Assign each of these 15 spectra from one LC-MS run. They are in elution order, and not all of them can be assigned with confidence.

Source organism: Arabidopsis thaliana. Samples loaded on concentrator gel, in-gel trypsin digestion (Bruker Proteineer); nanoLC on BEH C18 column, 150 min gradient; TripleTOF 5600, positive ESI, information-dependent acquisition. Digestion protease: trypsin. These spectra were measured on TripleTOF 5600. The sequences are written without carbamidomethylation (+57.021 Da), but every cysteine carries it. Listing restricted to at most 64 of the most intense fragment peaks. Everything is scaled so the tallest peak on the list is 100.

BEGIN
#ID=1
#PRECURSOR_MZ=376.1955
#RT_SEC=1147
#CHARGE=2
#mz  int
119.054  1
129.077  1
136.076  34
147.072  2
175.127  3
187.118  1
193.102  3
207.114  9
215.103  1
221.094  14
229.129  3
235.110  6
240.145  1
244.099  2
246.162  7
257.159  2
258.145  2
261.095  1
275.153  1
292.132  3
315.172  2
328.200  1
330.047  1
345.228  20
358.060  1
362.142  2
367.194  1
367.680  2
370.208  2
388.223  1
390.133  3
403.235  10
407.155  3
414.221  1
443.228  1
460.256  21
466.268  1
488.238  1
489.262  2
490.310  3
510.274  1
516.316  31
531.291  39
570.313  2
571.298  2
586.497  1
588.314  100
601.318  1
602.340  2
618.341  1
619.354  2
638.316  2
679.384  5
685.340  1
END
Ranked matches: {"YGADVAR": "75%"}
Fragment assignments:
mz,ion
136.076,imm Y
193.102,a2
215.103,internal-DV
221.094,b2
229.129,y2-NH3
246.162,y2
292.132,b3
328.200,y3-NH3
345.228,y3
367.194,p-H2O++
367.680,p-NH3++
407.155,b4
443.228,y4-NH3
460.256,y4
531.291,y5
588.314,y6

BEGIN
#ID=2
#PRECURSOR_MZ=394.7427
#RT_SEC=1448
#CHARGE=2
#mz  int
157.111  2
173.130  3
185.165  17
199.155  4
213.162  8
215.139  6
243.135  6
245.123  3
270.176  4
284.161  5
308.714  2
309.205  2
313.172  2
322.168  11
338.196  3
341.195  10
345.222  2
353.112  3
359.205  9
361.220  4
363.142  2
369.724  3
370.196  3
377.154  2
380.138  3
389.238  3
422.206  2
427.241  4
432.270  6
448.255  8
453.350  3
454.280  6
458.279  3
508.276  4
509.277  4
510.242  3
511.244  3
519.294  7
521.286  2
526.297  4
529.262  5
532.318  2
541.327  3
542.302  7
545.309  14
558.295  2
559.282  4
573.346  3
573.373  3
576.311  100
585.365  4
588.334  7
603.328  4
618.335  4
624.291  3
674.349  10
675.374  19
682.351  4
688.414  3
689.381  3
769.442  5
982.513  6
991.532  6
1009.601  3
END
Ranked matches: {"IVGASVSR": "90%"}
Bond coverage: 5 of 7
Fragment assignments:
mz,ion
157.111,y1-H2O
185.165,a2
213.162,b2
245.123,y2-NH3
338.196,y7++
361.220,y3
448.255,y4
519.294,y5
558.295,y6-H2O
559.282,y6-NH3
576.311,y6
675.374,y7

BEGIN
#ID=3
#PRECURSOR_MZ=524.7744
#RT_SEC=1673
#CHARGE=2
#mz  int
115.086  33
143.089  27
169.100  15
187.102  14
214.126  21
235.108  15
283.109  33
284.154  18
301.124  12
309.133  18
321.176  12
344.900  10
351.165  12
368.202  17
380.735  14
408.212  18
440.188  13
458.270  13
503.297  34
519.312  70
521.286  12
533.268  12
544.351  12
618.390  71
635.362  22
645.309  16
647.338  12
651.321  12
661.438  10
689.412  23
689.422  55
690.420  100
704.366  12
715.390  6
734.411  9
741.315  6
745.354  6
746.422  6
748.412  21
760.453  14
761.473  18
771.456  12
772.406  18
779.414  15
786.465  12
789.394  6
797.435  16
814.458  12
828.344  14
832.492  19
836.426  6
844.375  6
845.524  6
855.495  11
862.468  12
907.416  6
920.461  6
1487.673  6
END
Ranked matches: {"EGNLNLSSSK": "90%"}
Bond coverage: 5 of 9
Fragment assignments:
mz,ion
283.109,b3-H2O
321.176,y3
408.212,y4
521.286,y5
748.412,y7
862.468,y8

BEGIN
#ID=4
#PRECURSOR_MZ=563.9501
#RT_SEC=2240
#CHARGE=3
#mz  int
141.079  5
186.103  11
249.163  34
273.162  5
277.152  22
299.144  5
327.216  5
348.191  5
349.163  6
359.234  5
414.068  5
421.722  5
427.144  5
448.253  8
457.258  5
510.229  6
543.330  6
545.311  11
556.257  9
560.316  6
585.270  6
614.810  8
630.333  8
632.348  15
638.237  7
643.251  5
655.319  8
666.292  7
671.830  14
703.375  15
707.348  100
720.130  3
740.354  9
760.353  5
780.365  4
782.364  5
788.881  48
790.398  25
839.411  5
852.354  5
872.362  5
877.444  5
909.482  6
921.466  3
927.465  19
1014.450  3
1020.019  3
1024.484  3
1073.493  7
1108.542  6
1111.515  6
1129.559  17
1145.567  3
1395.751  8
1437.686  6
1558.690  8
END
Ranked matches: {"IYANVSDHSASPVSSR": "99%"}
Bond coverage: 10 of 15
Fragment assignments:
mz,ion
249.163,a2
273.162,y5++
277.152,b2
348.191,b3
448.253,y4
545.311,y5
556.257,y11-H2O++
614.810,y12++
630.333,b6-H2O
632.348,y6
671.830,y13++
703.375,y7
707.348,y14++
780.365,y15-NH3++
788.881,y15++
790.398,y8
927.465,y9
1024.484,y10-H2O
1111.515,y11-H2O

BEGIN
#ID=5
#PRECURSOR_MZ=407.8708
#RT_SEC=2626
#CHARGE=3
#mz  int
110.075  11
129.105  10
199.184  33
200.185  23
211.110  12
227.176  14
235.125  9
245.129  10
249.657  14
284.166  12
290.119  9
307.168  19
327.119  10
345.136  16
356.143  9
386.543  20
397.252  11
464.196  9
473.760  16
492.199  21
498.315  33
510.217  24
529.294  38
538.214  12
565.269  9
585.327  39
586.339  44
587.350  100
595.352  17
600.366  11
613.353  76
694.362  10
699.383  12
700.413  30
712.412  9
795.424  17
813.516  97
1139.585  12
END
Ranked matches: {"M(+15.99)QSFVDTLHK": "90%"}
Bond coverage: 6 of 9
Fragment assignments:
mz,ion
249.657,y4++
284.166,y2
307.168,y5++
397.252,y3
473.760,y8++
492.199,b4-H2O
712.412,y6

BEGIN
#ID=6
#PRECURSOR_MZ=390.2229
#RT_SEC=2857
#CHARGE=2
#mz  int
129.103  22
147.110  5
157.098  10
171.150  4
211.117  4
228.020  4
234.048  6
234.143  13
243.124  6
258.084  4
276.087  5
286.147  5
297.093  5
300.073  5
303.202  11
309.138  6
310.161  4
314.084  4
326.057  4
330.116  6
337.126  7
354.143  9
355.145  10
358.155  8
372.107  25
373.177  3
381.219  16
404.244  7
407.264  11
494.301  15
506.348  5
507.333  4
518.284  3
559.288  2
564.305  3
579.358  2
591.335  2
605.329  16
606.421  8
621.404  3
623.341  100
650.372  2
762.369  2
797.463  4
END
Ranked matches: {"GVEIFSK": "85%"}
Bond coverage: 5 of 6
Fragment assignments:
mz,ion
129.103,a2
147.110,y1
157.098,b2
234.143,y2
381.219,y3
494.301,y4
605.329,y5-H2O
623.341,y5

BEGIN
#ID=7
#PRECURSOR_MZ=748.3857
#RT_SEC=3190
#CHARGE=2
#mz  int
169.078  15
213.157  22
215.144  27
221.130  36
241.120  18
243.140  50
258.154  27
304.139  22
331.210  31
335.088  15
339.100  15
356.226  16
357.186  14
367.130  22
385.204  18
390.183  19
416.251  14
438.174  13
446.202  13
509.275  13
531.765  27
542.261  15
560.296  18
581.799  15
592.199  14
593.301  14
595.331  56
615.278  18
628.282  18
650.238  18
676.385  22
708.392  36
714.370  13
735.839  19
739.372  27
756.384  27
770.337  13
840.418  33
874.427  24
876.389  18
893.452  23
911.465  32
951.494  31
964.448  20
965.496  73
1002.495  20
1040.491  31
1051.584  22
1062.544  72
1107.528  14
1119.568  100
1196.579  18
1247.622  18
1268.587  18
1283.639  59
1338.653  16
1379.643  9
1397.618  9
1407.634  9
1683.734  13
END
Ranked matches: {"LVSGVEATSYVQSR": "75%"}
Fragment assignments:
mz,ion
213.157,b2
739.372,y6
840.418,y7
893.452,y8-H2O
911.465,y8
1040.491,y9
1196.579,y11
1283.639,y12

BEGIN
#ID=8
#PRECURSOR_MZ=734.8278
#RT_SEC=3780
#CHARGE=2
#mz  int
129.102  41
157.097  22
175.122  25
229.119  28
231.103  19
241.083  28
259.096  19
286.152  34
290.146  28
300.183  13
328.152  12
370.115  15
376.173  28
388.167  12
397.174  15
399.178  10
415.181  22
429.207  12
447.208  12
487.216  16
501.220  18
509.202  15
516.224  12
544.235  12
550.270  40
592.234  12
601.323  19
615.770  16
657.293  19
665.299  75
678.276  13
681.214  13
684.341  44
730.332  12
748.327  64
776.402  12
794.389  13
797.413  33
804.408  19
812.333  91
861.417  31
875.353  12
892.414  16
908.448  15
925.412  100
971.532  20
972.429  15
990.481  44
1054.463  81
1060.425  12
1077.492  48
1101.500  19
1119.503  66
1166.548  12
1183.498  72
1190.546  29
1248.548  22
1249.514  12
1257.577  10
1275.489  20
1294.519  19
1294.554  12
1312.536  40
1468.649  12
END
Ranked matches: {"GVEEEIM(+15.99)DM(+15.99)IDR": "99%"}
Bond coverage: 9 of 11
Fragment assignments:
mz,ion
129.102,a2
157.097,b2
175.122,y1
229.119,internal-VE
290.146,y2
397.174,b4-H2O
415.181,b4
501.220,internal-EEEI
544.235,b5
550.270,y4
665.299,y5
748.327,y6-CH4SO
812.333,y6
861.417,y7-CH4SO
925.412,y7
1054.463,y8
1119.503,y9-CH4SO
1183.498,y9
1248.548,y10-CH4SO
1294.519,b11
1312.536,y10

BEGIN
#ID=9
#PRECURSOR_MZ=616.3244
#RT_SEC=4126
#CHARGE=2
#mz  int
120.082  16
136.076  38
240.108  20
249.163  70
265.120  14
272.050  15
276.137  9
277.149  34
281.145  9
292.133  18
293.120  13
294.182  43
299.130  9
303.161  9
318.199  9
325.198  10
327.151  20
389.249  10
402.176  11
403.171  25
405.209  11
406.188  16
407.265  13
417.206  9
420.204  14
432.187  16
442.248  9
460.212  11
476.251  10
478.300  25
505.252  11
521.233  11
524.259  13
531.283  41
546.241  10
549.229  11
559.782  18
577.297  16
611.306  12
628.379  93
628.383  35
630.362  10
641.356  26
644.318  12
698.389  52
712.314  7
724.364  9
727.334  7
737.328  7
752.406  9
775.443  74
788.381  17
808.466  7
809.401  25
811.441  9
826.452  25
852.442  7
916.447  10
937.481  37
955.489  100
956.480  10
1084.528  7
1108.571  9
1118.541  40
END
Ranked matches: {"LYEQGYAIFK": "99%"}
Bond coverage: 8 of 9
Fragment assignments:
mz,ion
120.082,imm F
136.076,imm Y
249.163,a2
294.182,y2
405.209,y7-NH3++
407.265,y3
478.300,y4
559.782,y9++
641.356,y5
698.389,y6
737.328,b6-NH3
826.452,y7
937.481,y8-H2O
955.489,y8
1118.541,y9

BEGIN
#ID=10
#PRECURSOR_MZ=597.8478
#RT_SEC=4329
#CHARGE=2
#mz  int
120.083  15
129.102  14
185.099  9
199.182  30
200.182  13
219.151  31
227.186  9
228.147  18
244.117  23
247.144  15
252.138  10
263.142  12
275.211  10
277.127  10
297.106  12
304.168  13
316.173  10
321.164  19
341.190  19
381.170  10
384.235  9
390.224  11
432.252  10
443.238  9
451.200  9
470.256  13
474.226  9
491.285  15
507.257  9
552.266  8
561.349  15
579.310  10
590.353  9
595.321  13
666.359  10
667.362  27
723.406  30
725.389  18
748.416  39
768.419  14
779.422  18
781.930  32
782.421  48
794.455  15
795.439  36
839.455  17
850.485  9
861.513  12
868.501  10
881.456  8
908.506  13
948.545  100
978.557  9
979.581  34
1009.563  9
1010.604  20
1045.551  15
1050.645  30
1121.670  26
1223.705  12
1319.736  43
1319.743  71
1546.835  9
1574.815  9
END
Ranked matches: {"FVSLSAVTSGVK": "90%"}
Bond coverage: 5 of 11
Fragment assignments:
mz,ion
120.083,imm F
129.102,y1-H2O
219.151,a2
247.144,b2
491.285,y5
590.353,y6
748.416,y8
861.513,y9
948.545,y10

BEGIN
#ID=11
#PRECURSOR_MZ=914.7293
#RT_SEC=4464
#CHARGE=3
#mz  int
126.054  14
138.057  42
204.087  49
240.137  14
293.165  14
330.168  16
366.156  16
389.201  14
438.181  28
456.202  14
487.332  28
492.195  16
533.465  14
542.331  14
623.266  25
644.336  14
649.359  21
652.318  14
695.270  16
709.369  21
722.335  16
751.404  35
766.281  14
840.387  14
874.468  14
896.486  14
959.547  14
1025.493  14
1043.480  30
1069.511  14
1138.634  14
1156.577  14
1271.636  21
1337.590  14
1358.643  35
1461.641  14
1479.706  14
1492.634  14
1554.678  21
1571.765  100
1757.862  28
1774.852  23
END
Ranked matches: not identified

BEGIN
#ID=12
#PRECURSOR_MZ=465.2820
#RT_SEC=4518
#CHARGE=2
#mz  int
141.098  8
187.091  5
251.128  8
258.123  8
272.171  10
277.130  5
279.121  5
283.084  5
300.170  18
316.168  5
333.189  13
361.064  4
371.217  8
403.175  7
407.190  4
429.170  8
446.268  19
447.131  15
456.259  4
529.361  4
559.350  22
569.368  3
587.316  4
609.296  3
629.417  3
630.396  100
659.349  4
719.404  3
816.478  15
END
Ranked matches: {"LWAIIASR": "95%"}
Bond coverage: 5 of 7
Fragment assignments:
mz,ion
258.123,internal-WA
272.171,a2
300.170,b2
316.168,y3-NH3
333.189,y3
446.268,y4
559.350,y5
630.396,y6
816.478,y7

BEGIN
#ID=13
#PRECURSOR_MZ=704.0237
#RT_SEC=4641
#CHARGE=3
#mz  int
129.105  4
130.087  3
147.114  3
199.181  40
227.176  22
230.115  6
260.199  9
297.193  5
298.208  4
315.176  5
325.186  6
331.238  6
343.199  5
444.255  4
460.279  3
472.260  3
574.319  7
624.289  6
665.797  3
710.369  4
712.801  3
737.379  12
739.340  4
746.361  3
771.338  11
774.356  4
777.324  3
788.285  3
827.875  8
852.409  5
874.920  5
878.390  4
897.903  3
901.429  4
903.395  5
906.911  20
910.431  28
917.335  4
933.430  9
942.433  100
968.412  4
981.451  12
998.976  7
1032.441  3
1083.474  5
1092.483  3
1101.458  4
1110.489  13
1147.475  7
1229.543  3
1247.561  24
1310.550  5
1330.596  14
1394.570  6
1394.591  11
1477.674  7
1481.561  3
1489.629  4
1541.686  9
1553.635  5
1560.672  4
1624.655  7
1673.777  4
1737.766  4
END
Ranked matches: {"LIAGTIFM(+15.99)HEEDYNEALK": "99%"}
Bond coverage: 17 of 17
Fragment assignments:
mz,ion
130.087,y1-NH3
147.114,y1
199.181,a2
227.176,b2
230.115,internal-AGT
260.199,y2
298.208,b3
331.238,y3
343.199,internal-IAGT
460.279,y4
574.319,y5
624.289,y10++
737.379,y6
739.340,y12-CH4SO++
771.338,y12++
827.875,y13++
852.409,y7
878.390,y14++
897.903,y15-H2O++
906.911,y15++
910.431,y16-CH4SO++
933.430,y16-H2O++
942.433,y16++
981.451,y8
998.976,y17++
1092.483,y9-H2O
1110.489,y9
1229.543,y10-H2O
1247.561,y10
1330.596,y11-CH4SO
1394.591,y11
1477.674,y12-CH4SO
1541.686,y12
1737.766,y14-H2O

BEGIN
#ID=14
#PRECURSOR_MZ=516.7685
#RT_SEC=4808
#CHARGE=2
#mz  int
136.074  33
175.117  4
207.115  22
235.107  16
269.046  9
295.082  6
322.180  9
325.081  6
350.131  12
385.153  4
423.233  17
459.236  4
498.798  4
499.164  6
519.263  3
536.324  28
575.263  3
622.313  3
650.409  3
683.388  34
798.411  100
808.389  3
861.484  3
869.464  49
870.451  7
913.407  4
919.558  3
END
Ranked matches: {"AYDPSNPIR": "30%"}
Fragment assignments:
mz,ion
136.074,imm Y
175.117,y1
207.115,a2
235.107,b2
350.131,b3
683.388,y6
798.411,y7

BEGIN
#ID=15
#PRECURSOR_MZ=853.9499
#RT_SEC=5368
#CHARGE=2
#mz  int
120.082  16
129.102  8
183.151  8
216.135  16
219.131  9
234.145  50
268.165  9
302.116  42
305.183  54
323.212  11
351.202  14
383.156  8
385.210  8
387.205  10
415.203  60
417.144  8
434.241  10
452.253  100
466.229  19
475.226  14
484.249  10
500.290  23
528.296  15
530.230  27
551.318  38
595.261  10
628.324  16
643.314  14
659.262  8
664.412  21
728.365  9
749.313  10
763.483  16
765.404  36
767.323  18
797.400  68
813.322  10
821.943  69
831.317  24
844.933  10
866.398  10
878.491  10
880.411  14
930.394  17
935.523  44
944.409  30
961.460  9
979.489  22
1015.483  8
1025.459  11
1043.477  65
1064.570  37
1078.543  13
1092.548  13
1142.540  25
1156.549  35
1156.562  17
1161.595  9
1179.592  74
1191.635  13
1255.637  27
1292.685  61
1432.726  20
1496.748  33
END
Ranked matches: {"LPGM(+15.99)IDEGDVLVFASK": "99%"}
Bond coverage: 14 of 15
Fragment assignments:
mz,ion
120.082,imm F
129.102,y1-H2O
183.151,a2
216.135,y2-H2O
234.145,y2
268.165,b3
302.116,internal-PGM(+15.99)
305.183,y3
351.202,b4-CH4SO
385.210,internal-GDVL
387.205,a4
415.203,b4
434.241,y4-H2O
452.253,y4
500.290,a5
528.296,b5
530.230,internal-PGM(+15.99)ID
551.318,y5
643.314,b6
664.412,y6
763.483,y7
765.404,y15-CH4SO++
797.400,y15++
821.943,p-CH4SO++
844.933,p-H2O++
878.491,y8
880.411,b9-CH4SO
935.523,y9
944.409,b9
1015.483,a10
1025.459,b10-H2O
1043.477,b10
1064.570,y10
1156.549,b11
1161.595,y11-H2O
1179.592,y11
1191.635,b12-CH4SO
1255.637,b12
1292.685,y12
1496.748,y14